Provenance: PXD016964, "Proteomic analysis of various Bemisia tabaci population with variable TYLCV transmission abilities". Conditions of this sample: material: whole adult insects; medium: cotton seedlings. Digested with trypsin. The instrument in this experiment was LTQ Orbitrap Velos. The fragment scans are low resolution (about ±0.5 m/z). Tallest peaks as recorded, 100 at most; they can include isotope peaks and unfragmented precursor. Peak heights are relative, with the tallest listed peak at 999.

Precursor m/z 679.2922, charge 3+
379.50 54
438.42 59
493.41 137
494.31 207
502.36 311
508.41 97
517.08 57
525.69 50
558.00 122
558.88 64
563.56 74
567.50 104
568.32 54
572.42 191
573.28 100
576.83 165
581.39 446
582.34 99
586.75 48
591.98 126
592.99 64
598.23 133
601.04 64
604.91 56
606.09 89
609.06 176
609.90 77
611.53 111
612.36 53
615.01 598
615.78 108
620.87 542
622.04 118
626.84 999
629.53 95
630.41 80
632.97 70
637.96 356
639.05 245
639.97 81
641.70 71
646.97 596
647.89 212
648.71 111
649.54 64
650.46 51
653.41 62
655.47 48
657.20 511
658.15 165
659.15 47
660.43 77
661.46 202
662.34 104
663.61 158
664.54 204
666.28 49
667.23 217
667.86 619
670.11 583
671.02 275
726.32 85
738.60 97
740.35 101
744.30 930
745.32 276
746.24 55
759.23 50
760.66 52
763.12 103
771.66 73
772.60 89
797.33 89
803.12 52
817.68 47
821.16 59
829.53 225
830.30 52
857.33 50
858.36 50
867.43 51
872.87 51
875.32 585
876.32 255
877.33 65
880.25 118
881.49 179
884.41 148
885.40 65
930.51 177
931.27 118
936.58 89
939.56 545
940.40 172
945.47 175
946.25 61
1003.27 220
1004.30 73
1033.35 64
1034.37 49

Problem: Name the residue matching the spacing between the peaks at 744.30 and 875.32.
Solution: The spacing comes out at 131.02. That corresponds to methionine (M), residue mass 131.04.

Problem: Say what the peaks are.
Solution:
494.31 y4
657.20 y5 +Y
744.30 y6 +S
875.32 y7 +M
1003.27 y8 +Q
502.36 y8(2+)
576.83 y9(2+) +C[Methylthio]
939.56 y16(2+)
626.84 y16(3+)
740.35 b7
797.33 b8 +G
884.41 b9 +S
1033.35 b10 +C[Methylthio]
581.39 b11(2+) +Q
646.97 b12(2+) +M
829.53 b15(2+) +SYD
945.47 b17(2+) +TM
857.33 y7-H2O
658.15 y5 13C
745.32 y6 13C
876.32 y7 13C
885.40 b9 13C
1004.30 y8 13C
1034.37 b10 13C

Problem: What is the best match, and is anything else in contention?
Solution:
  SAPKENLGSC[Methylthio]QMSYDTMK, 0.99

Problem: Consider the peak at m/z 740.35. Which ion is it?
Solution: m/z 740.35 is labelled b7, which refers to the first 7 residues (SAPKENL), charge 1+.

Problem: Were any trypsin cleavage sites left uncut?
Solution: Yes; the enzyme missed 1, after K4.

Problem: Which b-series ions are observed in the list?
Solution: b7, b8, b9, b10, b11, b12, b15 and b17.

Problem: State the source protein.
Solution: SP19.1 (A0A7S5LJZ9), residues 112 to 129; it is shared, with other genes numbering 2.